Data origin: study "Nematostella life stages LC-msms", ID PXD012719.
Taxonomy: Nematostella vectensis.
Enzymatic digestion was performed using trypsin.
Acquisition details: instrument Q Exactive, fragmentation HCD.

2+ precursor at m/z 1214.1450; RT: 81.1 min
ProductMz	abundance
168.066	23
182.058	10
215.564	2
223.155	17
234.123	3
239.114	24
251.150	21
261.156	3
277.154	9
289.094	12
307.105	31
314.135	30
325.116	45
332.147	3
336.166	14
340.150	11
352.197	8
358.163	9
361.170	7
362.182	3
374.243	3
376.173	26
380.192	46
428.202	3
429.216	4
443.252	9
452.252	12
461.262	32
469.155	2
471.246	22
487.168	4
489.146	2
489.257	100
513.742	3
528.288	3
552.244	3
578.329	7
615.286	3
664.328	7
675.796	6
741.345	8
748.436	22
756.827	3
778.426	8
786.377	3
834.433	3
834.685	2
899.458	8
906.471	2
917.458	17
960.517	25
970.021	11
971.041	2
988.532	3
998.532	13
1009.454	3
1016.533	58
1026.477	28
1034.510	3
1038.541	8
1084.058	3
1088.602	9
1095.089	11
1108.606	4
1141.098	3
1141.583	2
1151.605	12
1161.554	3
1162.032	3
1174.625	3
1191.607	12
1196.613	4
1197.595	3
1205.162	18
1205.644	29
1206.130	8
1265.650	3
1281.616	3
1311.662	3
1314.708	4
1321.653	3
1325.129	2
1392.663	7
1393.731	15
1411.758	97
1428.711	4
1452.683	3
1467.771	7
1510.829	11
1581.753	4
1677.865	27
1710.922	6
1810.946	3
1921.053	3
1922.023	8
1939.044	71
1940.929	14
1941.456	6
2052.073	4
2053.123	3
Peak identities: 223.155 -> int(HI-CO); 239.114 -> b2+; 251.150 -> int(HI); 261.156 -> y2+; 352.197 -> int(THI); 358.163 -> b3-H2O+; 374.243 -> y3+; 376.173 -> b3+; 429.216 -> int(IPMS); 452.252 -> int(PPEK); 461.262 -> a4+; 471.246 -> b4-H2O+; 489.257 -> b4+; 528.288 -> int(PMSIV); 578.329 -> y5+; 664.328 -> int(PPEKPD); 748.436 -> y7+; 786.377 -> b7-H2O+; 899.458 -> b8-H2O+; 917.458 -> b8+; 960.517 -> y9+; 970.021 -> y18++; 998.532 -> b9-H2O+; 1016.533 -> b9+; 1084.058 -> b20++; 1088.602 -> y10+; 1095.089 -> y20++; 1141.098 -> b21++; 1205.644 -> precursor-NH3++; 1314.708 -> y12+; 1393.731 -> y13-H2O+; 1411.758 -> y13+; 1467.771 -> b13+; 1510.829 -> y14+; 1710.922 -> y16+; 1922.023 -> y18-NH3+; 1939.044 -> y18+
Sequences that fit:
  HTHIPMSIVPPEKPDGLGFINK (very strong, 99%)
Calculated mass: 2426.2780 Da; Cleavages seen: 14 of 21; Taxon: Nematostella vectensis; Observed mass: 2426.275 Da; Order not fixed by the main ion series: H1-T2, P5-M6, S7-I8, P11-E12, P14-D15, G16-L17, G18-F19